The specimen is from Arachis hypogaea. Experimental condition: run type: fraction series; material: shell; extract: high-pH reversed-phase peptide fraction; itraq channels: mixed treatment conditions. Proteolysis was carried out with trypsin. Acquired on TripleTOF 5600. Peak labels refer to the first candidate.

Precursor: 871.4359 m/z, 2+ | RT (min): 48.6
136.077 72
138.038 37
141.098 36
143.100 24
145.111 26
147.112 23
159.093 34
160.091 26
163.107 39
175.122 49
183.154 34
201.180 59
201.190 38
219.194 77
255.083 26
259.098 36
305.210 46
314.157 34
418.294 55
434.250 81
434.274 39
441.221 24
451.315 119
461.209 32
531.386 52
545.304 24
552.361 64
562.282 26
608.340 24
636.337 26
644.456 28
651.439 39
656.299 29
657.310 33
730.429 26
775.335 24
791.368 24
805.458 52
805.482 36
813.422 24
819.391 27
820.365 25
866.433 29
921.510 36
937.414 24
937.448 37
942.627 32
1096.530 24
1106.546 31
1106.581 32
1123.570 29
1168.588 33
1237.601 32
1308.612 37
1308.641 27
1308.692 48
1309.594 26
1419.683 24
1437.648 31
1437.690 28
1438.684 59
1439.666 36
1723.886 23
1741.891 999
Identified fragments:
y(6)	805.482
y(9) +GED	1106.546
y(10) +M	1237.601
y(11) +A	1308.641
b(1) +(+304.21)-E	434.250
b(3) +AM	636.337
b(6) +GED	937.414
a(3)	608.340
p	1741.891
immonium W	159.093
intact tag	305.210
ID: (+304.21)-EAMGEDLFWAIR
Reliability: good
PTMs: an iTRAQ 8-plex tag on the N-terminus; Chemical formula: C72[13C]7H120N19[15N]O22S; Calculated monoisotopic mass: 1740.8812 Da; Precursor mass error: -13.7 ppm; Share of listed intensity explained: 41%; Bond coverage: 4 of 11; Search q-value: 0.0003; Measured neutral mass: 1740.857 Da